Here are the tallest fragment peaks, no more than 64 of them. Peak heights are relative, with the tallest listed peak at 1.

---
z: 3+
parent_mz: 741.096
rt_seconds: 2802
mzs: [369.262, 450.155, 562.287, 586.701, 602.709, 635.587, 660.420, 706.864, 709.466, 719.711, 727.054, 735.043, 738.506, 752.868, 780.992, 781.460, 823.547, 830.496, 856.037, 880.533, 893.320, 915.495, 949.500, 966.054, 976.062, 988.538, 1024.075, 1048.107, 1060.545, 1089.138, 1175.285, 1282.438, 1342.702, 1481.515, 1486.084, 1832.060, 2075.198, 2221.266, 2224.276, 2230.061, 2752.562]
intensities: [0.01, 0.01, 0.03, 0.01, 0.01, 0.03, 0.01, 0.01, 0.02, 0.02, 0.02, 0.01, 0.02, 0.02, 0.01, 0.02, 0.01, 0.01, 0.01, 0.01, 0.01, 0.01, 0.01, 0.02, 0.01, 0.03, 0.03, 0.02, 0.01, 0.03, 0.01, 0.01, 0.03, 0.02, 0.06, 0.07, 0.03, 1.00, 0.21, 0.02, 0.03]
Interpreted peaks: 562.287: y6 | 709.466: b7 | 830.496: b16^2 | 1832.060: b18 | 988.538: b20^2 | 2075.198: b21 | 2221.266: precursor
Best candidate: LIVAVGRRPQTNGLLAGDSGVK
Confidence: 0.60

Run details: The digesting enzyme was trypsin. Acquisition instrument: timsTOF Pro.